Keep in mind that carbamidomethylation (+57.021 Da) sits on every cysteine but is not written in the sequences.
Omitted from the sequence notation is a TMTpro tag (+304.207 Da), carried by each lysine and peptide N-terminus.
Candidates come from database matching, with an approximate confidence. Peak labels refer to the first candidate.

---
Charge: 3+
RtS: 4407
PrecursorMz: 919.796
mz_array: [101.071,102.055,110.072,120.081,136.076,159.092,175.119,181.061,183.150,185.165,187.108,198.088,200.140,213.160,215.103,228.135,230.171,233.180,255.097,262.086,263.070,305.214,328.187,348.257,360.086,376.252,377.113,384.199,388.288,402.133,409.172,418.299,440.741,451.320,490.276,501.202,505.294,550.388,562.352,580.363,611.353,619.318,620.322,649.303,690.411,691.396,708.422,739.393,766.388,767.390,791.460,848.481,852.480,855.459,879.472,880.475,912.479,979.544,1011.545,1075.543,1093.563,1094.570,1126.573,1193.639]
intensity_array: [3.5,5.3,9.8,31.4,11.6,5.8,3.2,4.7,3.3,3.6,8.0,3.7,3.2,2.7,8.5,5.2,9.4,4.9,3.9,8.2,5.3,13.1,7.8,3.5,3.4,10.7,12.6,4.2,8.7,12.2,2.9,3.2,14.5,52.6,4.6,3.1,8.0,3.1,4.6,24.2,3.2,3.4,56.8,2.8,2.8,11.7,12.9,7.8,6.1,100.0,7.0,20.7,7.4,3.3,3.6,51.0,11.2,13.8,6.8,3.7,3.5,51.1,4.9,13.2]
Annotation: y1 (451.32), y2 (580.36), y3 (708.42), y4 (855.46), y5 (912.48), y6 (1075.54), b1 (376.25), b2 (505.29), b3 (620.32), b4 (767.39), b5 (880.48), b6 (979.54), b7 (1094.57), b8 (1193.64), y2-H2O (562.35), y3-H2O (690.41), y3-NH3 (691.40), y4-CH4SO (791.46), y5-CH4SO (848.48), y6-CH4SO (1011.55), y7-CH4SO (1126.57), a1 (348.26), a4 (739.39), a5 (852.48), int(IV-CO) (185.17), int(VD-CO) (187.11), int(IN-CO) (200.14), int(IV) (213.16), int(VD) (215.10), int(IN) (228.14), int(NM[Oxidation]) (262.09), int(M[Oxidation]D) (263.07), int(IVD) (328.19), int(NM[Oxidation]D) (377.11), imm. Q (101.07), imm. E (102.06), imm. F (120.08), imm. Y (136.08), cleaved tag (305.21)
Best candidate: AEDFIVDVINM[Oxidation]DYGM[Oxidation]QEK [99%]
Modifications: oxidation on M11 and oxidation on M15
Elemental formula: C108[13C]14H191N23[15N]4O40S2
Calculated monoisotopic mass: 2756.3534 Da
Share of listed intensity explained: 83%
Bond coverage: 14 of 17
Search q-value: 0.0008
Protein: Deoxynucleoside triphosphate triphosphohydrolase SAMHD1 (SAMHD1, Q9Y3Z3)
Protein positions: 495-512
Neutral mass: 2756.366 Da
Residues whose order the peaks leave open: I9-D12

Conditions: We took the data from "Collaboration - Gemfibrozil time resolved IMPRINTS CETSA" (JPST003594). Source organism: Homo sapiens. PC3 cells treated with gemfibrozil or DMSO, heat-challenged at several temperatures, soluble proteins digested, TMT16 labelled and pooled per temperature, fractionated offline, analysed on a Q Exactive. Recorded for this sample: strain: PC3; fraction: 7. Enzyme used for proteolysis: trypsin. Acquisition: HCD on Q Exactive.